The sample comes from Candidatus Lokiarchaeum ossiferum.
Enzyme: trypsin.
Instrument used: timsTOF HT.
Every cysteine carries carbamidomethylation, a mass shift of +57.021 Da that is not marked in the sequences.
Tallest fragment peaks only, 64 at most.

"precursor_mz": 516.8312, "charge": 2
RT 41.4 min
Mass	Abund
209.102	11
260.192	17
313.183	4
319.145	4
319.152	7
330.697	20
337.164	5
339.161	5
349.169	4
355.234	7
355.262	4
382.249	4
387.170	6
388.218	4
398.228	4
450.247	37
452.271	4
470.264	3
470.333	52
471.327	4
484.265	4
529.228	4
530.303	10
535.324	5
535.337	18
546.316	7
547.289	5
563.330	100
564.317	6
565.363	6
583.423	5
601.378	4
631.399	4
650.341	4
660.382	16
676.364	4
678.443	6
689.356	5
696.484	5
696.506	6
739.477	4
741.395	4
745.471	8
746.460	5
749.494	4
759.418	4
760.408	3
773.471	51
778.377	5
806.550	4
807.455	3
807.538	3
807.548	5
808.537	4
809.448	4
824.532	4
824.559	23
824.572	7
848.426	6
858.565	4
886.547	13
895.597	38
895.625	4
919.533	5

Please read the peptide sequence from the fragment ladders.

With a charge of 2+, the precursor at m/z 516.8312 amounts to 1031.648 Da as a neutral molecule.

y series, C-terminal end first, starting from the mass of water plus a proton (19.018):
y2 260.192: +241.174 = perhaps K + L/I (order unknown)
y4 470.333: +210.141 = perhaps L/I + P (order unknown)
y5 583.423: +113.090 = L/I
y6 696.506: +113.083 = L/I
y7 824.559: +128.053 = Q
y8 895.597: +71.038 = A
How far from the last y ion to MH+? 137.06 = H

b fragments, read from the N-terminus, starting with one proton (1.007):
b2 209.102: +208.095 = perhaps A + H (order unknown)
b3 337.164: +128.062 = Q
b4 450.247: +113.083 = L/I
b5 563.330: +113.083 = L/I
b6 660.382: +97.052 = P
b7 773.471: +113.089 = L/I
b8 886.547: +113.076 = L/I
Spacing between the final b ion and MH+ minus water: 128.10 = K

Record: peptide HAQLIPILK, matched; mass 1031.649 Da, calculated. The steps do not tell L from I, so the letters chosen there are not shown by the ladders.

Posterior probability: 99%
Assignments: 260.192 [y2+]; 470.333 [y4+]; 583.423 [y5+]; 696.506 [y6+]; 824.559 [y7+]; 895.597 [y8+]; 209.102 [b2+]; 337.164 [b3+]; 450.247 [b4+]; 563.330 [b5+]; 660.382 [b6+]; 330.697 [b6++]; 773.471 [b7+]; 886.547 [b8+]; 807.538 [y7-NH3+]; 319.152 [b3-H2O+]; 535.337 [a5+]; 745.471 [a7+]; 355.234 [internal QLI]; 808.537 [y7-NH3+ isotope]